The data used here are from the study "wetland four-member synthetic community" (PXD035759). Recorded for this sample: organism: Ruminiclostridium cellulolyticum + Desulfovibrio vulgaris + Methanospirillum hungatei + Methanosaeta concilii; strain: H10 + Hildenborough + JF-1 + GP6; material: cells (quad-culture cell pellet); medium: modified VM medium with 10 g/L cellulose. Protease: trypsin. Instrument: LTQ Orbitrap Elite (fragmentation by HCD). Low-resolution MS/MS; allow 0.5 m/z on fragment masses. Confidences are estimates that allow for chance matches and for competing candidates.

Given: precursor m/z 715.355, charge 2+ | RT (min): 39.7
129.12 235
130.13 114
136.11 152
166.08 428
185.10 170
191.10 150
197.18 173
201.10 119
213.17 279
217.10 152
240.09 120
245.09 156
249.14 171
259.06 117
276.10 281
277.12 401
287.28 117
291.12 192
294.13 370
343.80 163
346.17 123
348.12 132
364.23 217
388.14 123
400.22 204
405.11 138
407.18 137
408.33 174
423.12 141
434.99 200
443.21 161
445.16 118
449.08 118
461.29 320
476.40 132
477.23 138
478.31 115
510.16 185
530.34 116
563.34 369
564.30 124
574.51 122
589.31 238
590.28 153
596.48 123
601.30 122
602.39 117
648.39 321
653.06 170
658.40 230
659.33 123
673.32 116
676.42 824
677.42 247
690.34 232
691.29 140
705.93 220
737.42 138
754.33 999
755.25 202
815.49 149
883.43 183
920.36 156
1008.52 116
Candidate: KASIYIPFSEQM(+15.99)
Certainty: secure, 99%
Monoisotopic mass: 1428.6959 Da; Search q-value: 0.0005; From protein: SLH domain-containing protein (Ccel_3398, B8I1Q1); Residues: 671-682; Precursor neutral mass: 1428.695 Da; Termini: one end was not made by the enzyme
Matched peaks:
| m/z | ion |
|---|---|
| 166.08 | y1 |
| 294.13 | y2 |
| 423.12 | y3 |
| 510.16 | y4 |
| 754.33 | y6 |
| 287.28 | b3 |
| 400.22 | b4 |
| 563.34 | b5 |
| 676.42 | b6 |
| 276.10 | y2-H2O |
| 277.12 | y2-NH3 |
| 658.40 | b6-H2O |
| 136.11 | immonium Y |
| 564.30 | b5 isotope |
| 659.33 | b6-H2O isotope |
| 677.42 | b6 isotope |
| 755.25 | y6 isotope |